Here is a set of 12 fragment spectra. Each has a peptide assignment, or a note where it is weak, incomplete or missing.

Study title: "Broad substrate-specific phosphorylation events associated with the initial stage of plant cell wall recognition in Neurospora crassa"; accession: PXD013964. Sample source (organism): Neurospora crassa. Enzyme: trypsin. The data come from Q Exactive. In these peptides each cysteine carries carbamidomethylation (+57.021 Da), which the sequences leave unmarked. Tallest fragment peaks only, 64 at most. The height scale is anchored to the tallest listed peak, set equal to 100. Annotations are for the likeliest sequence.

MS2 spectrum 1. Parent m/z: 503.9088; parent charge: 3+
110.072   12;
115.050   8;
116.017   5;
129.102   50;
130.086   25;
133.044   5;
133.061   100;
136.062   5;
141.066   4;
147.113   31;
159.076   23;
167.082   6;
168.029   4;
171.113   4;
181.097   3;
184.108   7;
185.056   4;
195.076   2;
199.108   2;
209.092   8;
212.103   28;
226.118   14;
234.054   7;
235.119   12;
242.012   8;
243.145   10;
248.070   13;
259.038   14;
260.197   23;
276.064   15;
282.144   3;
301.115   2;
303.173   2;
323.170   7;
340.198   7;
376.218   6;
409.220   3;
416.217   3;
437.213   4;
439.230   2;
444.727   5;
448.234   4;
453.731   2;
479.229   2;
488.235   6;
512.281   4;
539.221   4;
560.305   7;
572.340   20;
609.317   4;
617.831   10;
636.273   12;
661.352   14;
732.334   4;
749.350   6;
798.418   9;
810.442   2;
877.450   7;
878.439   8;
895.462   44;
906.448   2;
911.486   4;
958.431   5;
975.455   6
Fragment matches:
147.113,y1
260.197,y2
560.305,y5
661.352,y6
798.418,y7
895.462,y8
448.234,y8++
512.281,y9++
617.831,y11++
276.064,b2
129.102,y1-H2O
130.086,y1-NH3
877.450,y8-H2O
878.439,y8-NH3
439.230,y8-H2O++
609.317,y11-NH3++
248.070,a2
301.115,int NGE
340.198,int PNK
636.273,int PHTNGE
110.072,immonium H
133.044,immonium C(cam)
Possible identities:
* DCPNKPHTNGEIK 0.99

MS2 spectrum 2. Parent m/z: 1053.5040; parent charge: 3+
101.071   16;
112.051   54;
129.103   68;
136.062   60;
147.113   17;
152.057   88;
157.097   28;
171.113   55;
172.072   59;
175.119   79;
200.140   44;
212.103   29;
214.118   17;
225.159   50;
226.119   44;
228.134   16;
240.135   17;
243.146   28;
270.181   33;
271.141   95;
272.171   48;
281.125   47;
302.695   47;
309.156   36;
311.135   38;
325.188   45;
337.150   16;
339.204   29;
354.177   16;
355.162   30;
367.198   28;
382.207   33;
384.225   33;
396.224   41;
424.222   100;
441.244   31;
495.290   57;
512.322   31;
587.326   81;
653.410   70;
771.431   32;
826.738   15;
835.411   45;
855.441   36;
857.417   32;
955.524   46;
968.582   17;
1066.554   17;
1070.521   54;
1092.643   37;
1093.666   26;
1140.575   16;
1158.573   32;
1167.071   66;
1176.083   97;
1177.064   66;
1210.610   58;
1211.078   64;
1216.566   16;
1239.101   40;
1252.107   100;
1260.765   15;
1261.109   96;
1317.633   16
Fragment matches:
175.119,y1
587.326,y6
855.441,y9
1140.575,y12
1070.521,y22++
1176.083,y24++
171.113,b2
270.181,b3
384.225,b4
441.244,b5
1167.071,y24-H2O++
1261.109,y26-H3PO4++
367.198,b4-NH3
424.222,b5-NH3
271.141,int GVN
101.071,immonium Q
Possible identities:
* LGVNGVTS[Phospho]PNGSNSNLRPSSSPTGPNGVQAGR 0.70

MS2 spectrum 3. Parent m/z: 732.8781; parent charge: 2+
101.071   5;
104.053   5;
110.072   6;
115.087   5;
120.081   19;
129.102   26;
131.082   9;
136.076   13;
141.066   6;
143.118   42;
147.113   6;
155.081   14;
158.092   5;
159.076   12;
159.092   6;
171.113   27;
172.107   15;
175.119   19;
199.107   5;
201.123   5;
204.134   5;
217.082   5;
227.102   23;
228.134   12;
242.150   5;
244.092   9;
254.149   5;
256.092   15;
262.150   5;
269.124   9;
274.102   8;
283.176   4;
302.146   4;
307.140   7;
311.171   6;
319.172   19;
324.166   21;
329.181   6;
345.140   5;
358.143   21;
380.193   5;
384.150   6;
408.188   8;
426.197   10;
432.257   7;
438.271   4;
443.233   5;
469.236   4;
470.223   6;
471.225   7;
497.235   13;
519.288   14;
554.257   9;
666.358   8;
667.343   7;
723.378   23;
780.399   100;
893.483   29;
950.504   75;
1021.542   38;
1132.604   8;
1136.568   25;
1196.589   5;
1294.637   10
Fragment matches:
175.119,y1
262.150,y2
319.172,y3
432.257,y4
519.288,y5
666.358,y6
723.378,y7
780.399,y8
893.483,y9
950.504,y10
1021.542,y11
1136.568,y12
1294.637,y14
171.113,b2
228.134,b3
329.181,b4
158.092,y1-NH3
302.146,y3-NH3
311.171,b4-H2O
426.197,b5-H2O
497.235,b6-H2O
554.257,b7-H2O
667.343,b8-H2O
143.118,a2
131.082,int GT-CO
141.066,int GT-H2O
159.076,int GT
201.123,int SI
217.082,int TD
242.150,int AGL
244.092,int DAG
256.092,int GTD-H2O
274.102,int GTD
345.140,int GTDA
120.081,immonium F
Possible identities:
* GLGTDAGLGGFSIGSR 0.99

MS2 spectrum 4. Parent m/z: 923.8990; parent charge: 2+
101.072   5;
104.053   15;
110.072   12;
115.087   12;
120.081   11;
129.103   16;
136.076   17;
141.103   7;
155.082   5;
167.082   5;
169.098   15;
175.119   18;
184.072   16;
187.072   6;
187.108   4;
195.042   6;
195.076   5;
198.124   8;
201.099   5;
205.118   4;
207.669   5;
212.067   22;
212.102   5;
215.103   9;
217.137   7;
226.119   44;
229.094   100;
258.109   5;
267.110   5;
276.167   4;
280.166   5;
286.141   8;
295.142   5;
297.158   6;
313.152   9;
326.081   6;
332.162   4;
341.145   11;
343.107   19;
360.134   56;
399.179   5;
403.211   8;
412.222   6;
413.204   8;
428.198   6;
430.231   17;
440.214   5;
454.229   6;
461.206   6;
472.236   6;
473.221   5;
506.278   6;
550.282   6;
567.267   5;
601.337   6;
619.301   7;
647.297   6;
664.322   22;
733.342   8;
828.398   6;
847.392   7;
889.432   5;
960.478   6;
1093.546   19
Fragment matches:
205.118,y2
430.231,y4
828.398,y7
1093.546,y10
229.094,b2
360.134,b3
473.221,b4
187.108,y2-H2O
412.222,y4-H2O
413.204,y4-NH3
212.067,b2-NH3
343.107,b3-NH3
201.099,a2
141.103,int PA-CO
169.098,int PA
198.124,int PQ-CO
212.102,int NP
226.119,int PQ
295.142,int PQS-H2O
313.152,int PQS
399.179,int HFN
403.211,int PPAH
550.282,int PPAHF
567.267,int PAHFN
664.322,int PPAHFN
101.072,immonium Q
104.053,immonium M
110.072,immonium H
120.081,immonium F
Possible identities:
* NNMLNS[Phospho]PPAHFNPQSV 0.90

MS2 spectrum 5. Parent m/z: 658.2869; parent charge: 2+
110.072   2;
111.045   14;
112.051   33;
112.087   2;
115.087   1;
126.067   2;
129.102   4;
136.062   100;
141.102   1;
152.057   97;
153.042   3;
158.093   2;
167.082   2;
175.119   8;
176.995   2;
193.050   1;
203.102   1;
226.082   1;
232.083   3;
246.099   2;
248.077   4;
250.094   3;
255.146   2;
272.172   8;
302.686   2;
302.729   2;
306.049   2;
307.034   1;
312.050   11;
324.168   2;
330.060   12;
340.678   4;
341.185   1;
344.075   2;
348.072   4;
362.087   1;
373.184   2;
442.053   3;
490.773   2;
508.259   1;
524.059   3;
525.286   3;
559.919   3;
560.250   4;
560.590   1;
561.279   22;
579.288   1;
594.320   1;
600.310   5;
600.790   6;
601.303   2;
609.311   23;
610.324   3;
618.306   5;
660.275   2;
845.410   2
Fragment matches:
175.119,y1
373.184,b3
158.093,y1-NH3
845.410,y8-H3PO4
112.087,immonium R-NH3
Possible identities:
* RTDSQS[Phospho]EGISR 0.20
* RTDS[Phospho]QSEGISR 0.20
* RTDSQSEGIS[Phospho]R 0.15

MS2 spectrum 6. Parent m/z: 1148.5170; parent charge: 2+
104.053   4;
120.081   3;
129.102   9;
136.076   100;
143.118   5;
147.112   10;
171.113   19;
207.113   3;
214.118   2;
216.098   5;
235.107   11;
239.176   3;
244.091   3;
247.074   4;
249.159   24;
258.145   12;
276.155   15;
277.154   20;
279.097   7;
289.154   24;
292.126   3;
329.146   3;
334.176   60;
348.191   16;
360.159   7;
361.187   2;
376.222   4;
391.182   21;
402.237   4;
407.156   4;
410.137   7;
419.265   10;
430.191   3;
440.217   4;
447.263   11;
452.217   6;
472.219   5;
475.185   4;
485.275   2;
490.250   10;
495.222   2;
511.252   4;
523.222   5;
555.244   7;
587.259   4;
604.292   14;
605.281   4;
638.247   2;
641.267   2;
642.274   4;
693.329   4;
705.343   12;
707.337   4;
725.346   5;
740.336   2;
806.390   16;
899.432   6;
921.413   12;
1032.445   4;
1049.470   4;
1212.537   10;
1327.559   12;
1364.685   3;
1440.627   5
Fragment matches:
147.112,y1
276.155,y2
391.182,y3
490.250,y4
604.292,y5
705.343,y6
806.390,y7
921.413,y8
1049.470,y9
1212.537,y10
1327.559,y11
1440.627,y12
171.113,b2
334.176,b3
447.263,b4
725.346,b6
129.102,y1-H2O
258.145,y2-H2O
587.259,y5-NH3
1032.445,y9-NH3
707.337,b6-H2O
143.118,a2
419.265,a4
207.113,int AY-CO
214.118,int NV
216.098,int TN
235.107,int AY
244.091,int QD
247.074,int DM
249.159,int YL-CO
277.154,int YL
279.097,int YD
292.126,int YQ
329.146,int NVD
348.191,int AYL
360.159,int DML
407.156,int DYQ
410.137,int YDM
430.191,int TNVD
440.217,int YLY
475.185,int DMLD
511.252,int AYLY
523.222,int LYDM
555.244,int YLYD
104.053,immonium M
136.076,immonium Y
Possible identities:
* VAYLYDMLDYQDTTNVDEK 0.99

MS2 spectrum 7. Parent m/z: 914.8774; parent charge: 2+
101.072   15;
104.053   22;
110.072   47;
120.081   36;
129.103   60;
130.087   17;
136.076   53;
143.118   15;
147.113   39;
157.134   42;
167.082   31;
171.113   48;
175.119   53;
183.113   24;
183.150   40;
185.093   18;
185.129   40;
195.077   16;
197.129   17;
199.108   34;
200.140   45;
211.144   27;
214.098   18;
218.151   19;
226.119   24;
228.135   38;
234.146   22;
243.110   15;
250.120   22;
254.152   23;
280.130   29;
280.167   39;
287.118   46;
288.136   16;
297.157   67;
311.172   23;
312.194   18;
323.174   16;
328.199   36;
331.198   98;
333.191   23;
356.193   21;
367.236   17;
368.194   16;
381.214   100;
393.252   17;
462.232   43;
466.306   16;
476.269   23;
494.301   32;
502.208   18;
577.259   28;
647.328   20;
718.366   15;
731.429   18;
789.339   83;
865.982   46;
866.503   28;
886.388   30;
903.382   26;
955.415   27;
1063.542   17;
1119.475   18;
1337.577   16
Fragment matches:
287.118,y2
502.208,y4
789.339,y7
886.388,y8
199.108,b2
312.194,b3
955.415,y9-H3PO4
381.214,b4-H3PO4
494.301,b5-H3PO4
171.113,a2
288.136,int GMV
101.072,immonium Q
104.053,immonium M
110.072,immonium H
Possible identities:
* TPLS[Phospho]IPSS[Phospho]PGMVSQHM 0.80
* TPLSIPS[Phospho]S[Phospho]PGMVSQHM 0.10
* TPLS[Phospho]IPS[Phospho]SPGMVSQHM 0.05

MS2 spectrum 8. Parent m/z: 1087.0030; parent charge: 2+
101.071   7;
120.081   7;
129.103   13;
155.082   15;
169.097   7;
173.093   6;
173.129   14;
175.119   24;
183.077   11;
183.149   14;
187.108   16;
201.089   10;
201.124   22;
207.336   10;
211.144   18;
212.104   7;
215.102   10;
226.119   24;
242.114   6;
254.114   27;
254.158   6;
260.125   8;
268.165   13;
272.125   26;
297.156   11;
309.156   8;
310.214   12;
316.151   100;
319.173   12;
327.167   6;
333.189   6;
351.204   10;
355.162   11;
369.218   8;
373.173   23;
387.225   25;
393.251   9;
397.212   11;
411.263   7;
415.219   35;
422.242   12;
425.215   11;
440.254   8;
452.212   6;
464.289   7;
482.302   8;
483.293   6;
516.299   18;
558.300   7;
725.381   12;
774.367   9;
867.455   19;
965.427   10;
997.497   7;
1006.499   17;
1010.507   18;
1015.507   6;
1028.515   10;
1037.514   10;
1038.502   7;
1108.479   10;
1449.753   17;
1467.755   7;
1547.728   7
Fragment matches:
175.119,y1
319.173,y3
201.124,b2
316.151,b3
415.219,b4
558.300,y6-H3PO4
1028.515,y11-H3PO4
1108.479,y11-H2O
1547.728,y16-H3PO4
774.367,y16-H3PO4++
397.212,b4-H2O
173.129,a2
387.225,a4
242.114,int STA-H2O
260.125,int STA
268.165,int IPG
310.214,int VIP
Possible identities:
* SLDVIPGLT[Phospho]APNSTAGS[Phospho]ISGR 0.65
* SLDVIPGLTAPNS[Phospho]TAGS[Phospho]ISGR 0.05
* SLDVIPGLT[Phospho]APNST[Phospho]AGSISGR 0.05
* SLDVIPGLT[Phospho]APNS[Phospho]TAGSISGR 0.05

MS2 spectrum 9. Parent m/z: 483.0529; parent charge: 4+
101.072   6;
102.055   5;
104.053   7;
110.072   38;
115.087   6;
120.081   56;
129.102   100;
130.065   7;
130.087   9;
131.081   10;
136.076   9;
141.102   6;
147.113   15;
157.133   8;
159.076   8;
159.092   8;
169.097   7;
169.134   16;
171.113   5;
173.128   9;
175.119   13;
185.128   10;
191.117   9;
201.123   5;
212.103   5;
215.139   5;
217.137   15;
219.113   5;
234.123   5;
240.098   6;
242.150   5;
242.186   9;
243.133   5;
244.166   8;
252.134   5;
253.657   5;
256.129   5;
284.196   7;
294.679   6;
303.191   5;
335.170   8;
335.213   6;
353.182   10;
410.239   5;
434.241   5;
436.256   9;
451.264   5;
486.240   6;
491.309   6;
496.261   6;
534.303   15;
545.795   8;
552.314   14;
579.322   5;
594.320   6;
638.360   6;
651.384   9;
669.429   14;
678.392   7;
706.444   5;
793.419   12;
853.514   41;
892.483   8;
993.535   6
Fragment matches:
147.113,y1
669.429,y6
853.514,y8
491.309,y9++
451.264,b5
552.314,b6
651.384,b7
129.102,y1-H2O
130.087,y1-NH3
242.186,y2-H2O
434.241,b5-NH3
534.303,b6-H2O
101.072,immonium Q
Possible identities:
* KAPPGTVLALKPSPALQIK 0.90

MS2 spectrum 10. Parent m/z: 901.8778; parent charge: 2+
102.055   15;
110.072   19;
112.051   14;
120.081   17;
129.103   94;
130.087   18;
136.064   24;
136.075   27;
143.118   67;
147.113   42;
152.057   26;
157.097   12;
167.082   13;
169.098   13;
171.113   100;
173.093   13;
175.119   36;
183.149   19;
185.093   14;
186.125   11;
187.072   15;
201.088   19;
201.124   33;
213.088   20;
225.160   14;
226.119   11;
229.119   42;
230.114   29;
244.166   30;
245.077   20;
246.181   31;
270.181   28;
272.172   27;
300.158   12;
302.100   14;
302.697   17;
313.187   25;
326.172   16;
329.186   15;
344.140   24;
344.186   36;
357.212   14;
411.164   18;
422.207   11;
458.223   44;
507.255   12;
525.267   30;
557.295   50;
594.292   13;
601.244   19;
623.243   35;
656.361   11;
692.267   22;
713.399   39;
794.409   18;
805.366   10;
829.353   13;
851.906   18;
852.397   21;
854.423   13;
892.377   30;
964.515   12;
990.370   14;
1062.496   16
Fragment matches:
147.113,y1
244.166,y2
411.164,y3
623.243,y5
171.113,b2
270.181,b3
129.103,y1-H2O
130.087,y1-NH3
313.187,y3-H3PO4
525.267,y5-H3PO4
692.267,y6-H3PO4
892.377,y8-H3PO4
1062.496,y10-H3PO4
143.118,a2
300.158,int EGI
302.100,int DEG
102.055,immonium E
Possible identities:
* AVVEDEGISLS[Phospho]PDS[Phospho]PK 0.85
* AVVEDEGIS[Phospho]LSPDS[Phospho]PK 0.15

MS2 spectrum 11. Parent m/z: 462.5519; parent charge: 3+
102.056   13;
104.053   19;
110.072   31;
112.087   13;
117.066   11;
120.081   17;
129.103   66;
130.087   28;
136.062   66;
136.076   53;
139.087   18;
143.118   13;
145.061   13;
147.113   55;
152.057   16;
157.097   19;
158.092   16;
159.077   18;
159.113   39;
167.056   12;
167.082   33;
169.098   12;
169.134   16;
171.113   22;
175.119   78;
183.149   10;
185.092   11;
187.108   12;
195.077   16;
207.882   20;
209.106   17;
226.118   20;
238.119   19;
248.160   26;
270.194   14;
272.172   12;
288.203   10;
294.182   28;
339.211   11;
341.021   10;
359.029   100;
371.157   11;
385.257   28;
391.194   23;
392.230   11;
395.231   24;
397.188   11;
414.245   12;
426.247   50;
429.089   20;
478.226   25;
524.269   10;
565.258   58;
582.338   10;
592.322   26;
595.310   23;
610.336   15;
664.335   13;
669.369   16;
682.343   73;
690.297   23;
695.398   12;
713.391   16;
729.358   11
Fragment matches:
175.119,y1
391.194,y3
478.226,y4
565.258,y5
270.194,b2
158.092,y1-NH3
339.211,b3-H2O
426.247,b4-H3PO4
610.336,b6-H3PO4
690.297,b6-H2O
102.056,immonium E
112.087,immonium R-NH3
Possible identities:
* RLSS[Phospho]PSLSSSER 0.65
* RLS[Phospho]SPSLSSSER 0.30

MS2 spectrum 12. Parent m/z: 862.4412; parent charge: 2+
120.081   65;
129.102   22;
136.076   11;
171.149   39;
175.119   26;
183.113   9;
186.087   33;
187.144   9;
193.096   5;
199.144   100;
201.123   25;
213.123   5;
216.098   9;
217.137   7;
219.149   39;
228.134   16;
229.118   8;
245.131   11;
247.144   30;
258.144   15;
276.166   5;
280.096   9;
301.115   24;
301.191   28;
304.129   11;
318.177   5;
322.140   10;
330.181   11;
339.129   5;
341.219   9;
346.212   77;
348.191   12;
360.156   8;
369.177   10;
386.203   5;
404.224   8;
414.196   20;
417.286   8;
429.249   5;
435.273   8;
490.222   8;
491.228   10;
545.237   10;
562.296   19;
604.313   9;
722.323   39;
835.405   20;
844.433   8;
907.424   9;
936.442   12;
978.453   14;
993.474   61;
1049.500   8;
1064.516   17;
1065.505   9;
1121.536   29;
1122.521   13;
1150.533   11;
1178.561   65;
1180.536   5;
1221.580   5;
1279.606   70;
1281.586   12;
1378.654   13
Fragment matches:
175.119,y1
276.166,y2
404.224,y3
562.296,y5
722.323,y6
835.405,y7
993.474,y9
1064.516,y10
1121.536,y11
1178.561,y12
1279.606,y13
199.144,b2
346.212,b3
171.149,a2
183.113,int VT-H2O
186.087,int GGA
201.123,int VT
216.098,int TGG
219.149,int VF-CO
247.144,int VF
258.144,int VTG
330.181,int FVT-H2O
348.191,int FVT
120.081,immonium F
Possible identities:
* VVFVTGGAGTICSAQTR 0.99